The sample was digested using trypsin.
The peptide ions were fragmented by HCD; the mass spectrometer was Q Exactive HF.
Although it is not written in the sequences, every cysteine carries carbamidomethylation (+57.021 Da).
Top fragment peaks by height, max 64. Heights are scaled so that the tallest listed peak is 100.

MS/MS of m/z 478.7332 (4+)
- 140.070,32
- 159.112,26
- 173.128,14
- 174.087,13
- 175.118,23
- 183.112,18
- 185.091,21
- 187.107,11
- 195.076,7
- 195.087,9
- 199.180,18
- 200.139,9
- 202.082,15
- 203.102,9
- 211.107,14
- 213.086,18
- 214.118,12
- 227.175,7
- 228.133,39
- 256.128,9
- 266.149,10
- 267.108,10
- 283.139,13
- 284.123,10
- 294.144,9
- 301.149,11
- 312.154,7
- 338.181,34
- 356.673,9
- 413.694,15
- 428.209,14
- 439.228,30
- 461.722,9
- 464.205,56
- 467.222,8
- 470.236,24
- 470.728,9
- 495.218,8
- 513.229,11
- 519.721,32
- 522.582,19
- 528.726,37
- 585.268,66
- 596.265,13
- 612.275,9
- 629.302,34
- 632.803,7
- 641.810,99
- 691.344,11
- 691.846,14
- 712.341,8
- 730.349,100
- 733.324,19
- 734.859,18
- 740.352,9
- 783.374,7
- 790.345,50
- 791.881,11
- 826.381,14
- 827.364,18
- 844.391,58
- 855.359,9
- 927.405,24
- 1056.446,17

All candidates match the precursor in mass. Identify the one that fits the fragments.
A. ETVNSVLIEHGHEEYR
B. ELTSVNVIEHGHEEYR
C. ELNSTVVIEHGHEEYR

A - ETVNSVLIEHGHEEYR.

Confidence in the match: 99%
Peak annotations: 175.12 [y1], 338.18 [y2], 467.22 [y3], 596.27 [y4], 733.32 [y5], 790.35 [y6], 927.41 [y7], 464.21 [y7^2], 1056.45 [y8], 528.73 [y8^2], 585.27 [y9^2], 641.81 [y10^2], 428.21 [y10^3], 691.34 [y11^2], 734.86 [y12^2], 791.88 [y13^2], 519.72 [y8-H2O^2], 632.80 [y10-H2O^2], 783.37 [y13-NH3^2], 213.09 [b2-H2O], 312.15 [b3-H2O], 513.23 [b5-H2O], 203.10 [a2], 159.11 [int. SV-CO], 174.09 [int. NS-CO], 187.11 [int. SV], 195.09 [int. HG], 199.18 [int. LI-CO], 202.08 [int. NS], 214.12 [int. VN], 227.18 [int. LI], 267.11 [int. EH], 283.14 [int. VNS-H2O], 301.15 [int. VNS], 691.85 [y11^2 iso1]